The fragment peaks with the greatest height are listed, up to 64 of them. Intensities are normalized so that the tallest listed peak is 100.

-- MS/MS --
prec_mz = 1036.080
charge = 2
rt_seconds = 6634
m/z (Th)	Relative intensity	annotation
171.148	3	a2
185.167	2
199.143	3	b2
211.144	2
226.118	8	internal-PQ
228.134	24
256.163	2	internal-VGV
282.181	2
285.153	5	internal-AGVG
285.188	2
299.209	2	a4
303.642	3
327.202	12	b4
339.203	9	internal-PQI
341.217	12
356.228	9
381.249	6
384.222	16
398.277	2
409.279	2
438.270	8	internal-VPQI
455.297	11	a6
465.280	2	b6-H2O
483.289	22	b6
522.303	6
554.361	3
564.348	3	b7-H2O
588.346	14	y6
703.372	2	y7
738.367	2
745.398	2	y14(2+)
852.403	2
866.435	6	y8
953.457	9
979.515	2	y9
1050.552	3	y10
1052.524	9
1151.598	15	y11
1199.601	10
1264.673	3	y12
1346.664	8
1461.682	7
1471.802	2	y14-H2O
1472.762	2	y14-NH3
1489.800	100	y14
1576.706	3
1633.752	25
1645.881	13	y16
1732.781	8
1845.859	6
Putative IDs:
  VVAGVGVPQITAIYDAASIAR (confident, 99%)
Modified residues: none; Elemental formula: C93H155N25O28; Matched intensity: 58%; Backbone bonds with an ion: 12 of 20; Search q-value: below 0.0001; Protein: Inosine-5'-monophosphate dehydrogenase (guaB, A0AAX1K1D5); Position in protein: 314-334; Protein's organism: Streptococcus mutans; Measured neutral mass: 2070.145 Da; Residues whose order the peaks leave open: A3-G4, P8-Q9, A16-R21
Likely also present: VQLVGDDFFVTNTDYLAR (2+), giving 228.134 [b2]; 341.217 [b3]; 522.303 [y4]; 953.457 [y8]; 1199.601 [y10]; 1346.664 [y11]

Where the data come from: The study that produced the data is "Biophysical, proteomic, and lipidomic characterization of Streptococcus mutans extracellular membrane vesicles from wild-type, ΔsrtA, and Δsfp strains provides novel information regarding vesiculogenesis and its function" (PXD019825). organism=Streptococcus mutans serotype C. Sample details: material: cytoplasmic membrane; medium: Terleckyj defined medium; genotype: srtA deletion. Protein cleavage by trypsin. Instrument = Q Exactive HF.